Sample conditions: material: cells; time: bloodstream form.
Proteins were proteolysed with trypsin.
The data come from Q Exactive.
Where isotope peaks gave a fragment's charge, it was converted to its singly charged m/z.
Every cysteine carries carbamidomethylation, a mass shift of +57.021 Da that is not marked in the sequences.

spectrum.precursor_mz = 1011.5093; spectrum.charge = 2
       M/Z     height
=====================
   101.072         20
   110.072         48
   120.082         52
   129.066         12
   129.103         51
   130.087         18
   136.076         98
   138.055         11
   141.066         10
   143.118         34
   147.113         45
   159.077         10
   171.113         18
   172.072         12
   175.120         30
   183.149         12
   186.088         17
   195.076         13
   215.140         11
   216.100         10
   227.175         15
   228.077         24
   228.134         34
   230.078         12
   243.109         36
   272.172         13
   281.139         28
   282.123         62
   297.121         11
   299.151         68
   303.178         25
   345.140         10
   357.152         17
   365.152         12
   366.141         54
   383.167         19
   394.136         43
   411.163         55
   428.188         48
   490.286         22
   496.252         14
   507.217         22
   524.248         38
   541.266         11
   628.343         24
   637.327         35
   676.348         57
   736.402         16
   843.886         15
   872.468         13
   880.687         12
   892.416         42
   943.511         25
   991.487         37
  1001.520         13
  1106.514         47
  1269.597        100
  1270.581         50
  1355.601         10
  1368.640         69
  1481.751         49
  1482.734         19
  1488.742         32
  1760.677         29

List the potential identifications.
1. NANGAILVYDVTDADTLEK (0.99)

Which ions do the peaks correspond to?
mz,ion
1269.60,y11
136.08,Y immonium
1368.64,y12
282.12,b3-H2O
676.35,y6
411.16,b5-NH3
129.10,y1-H2O
1481.75,y13
428.19,b5
1106.51,y10
147.11,y1
892.42,y8
524.25,b6-NH3
991.49,y9
243.11,ANG internal
637.33,b7-NH3
490.29,y4
101.07,GA-CO internal
130.09,y1-NH3
357.15,b4
186.09,b2
736.40,b8-NH3
227.18,IL internal
496.25,y9 2+
129.07,GA internal
172.07,NG internal
541.27,b6
215.14,TL internal

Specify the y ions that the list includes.
y1, y4, y6, y8, y9, y10, y11, y12 and y13.

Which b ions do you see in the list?
b2, b4, b5 and b6.

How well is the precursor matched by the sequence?
Calculation gives m/z 1011.5049, hence an error of +4.3 ppm.

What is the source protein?
Ras-related protein Rab-21 (Tb10.70.6420, Q38C89), residues 82 to 100.